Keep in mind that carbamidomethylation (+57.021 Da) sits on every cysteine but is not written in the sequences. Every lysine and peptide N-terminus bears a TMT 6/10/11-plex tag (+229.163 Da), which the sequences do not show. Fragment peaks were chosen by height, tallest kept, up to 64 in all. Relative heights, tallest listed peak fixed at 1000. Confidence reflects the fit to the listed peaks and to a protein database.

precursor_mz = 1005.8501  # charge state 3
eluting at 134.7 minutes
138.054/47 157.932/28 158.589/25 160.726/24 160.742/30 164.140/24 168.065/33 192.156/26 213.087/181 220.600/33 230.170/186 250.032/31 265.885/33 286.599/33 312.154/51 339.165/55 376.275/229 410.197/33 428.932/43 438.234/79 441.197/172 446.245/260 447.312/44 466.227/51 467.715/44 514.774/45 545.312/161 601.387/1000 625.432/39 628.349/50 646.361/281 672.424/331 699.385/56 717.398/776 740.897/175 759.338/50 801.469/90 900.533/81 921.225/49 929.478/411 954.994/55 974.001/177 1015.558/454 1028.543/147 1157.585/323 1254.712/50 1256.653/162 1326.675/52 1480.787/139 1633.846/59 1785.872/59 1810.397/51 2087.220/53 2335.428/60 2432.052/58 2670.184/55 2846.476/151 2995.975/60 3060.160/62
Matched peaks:
213.087,PD internal
230.170,tag ion
312.154,PDV internal
376.275,y1
441.197,PDVE internal
446.245,b2
447.312,y2
545.312,b3
601.387,y4
628.349,b4-H2O
646.361,b4
672.424,y5
699.385,b5-H2O
717.398,b5
801.469,y6
900.533,y7
929.478,b7
1015.558,y8
1028.543,b8
1157.585,b9
1256.653,b10
1480.787,y13-CH4SO
Candidate: TDVTAPDVEVSQPGM(+15.99)EVDVEAPGAK
Confidence: high, 98%
PTMs: oxidation on M15 | Chemical formula: C123[13C]8H213N29[15N]2O47S | Explained intensity: 73% | Bonds covered: 15 of 24 | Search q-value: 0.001 | Protein: Protein AHNAK2 (AHNAK2, Q8IVF2) | Precursor neutral mass: 3014.528 Da

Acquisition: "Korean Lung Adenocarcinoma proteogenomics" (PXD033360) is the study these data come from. This one is from Homo sapiens. Sample conditions: material: lung tissue; clinical group: never-smoker lung adenocarcinoma without EGFR or ALK alteration; extract: tryptic peptides, high-pH reversed-phase fraction, global proteome; fraction: 12. Enzyme: trypsin. Instrument used: Q Exactive. Fragmentation used: HCD.